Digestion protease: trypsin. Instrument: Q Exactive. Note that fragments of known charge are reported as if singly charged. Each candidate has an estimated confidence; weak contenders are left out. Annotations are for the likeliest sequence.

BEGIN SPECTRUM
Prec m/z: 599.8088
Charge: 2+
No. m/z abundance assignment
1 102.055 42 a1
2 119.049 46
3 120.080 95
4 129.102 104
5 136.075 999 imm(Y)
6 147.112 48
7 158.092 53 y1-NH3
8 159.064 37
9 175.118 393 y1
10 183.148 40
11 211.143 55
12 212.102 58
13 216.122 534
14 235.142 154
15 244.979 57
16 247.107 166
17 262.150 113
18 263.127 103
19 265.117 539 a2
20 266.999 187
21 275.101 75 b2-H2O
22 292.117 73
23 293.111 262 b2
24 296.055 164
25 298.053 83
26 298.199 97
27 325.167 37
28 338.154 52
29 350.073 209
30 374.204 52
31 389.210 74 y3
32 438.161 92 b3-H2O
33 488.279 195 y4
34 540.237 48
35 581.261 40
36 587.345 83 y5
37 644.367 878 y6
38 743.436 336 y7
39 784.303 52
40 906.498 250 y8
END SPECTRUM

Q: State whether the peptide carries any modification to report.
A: The answer is no.

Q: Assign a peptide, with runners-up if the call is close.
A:
  EYYVGVVVDR: 99%

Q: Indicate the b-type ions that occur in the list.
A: b2.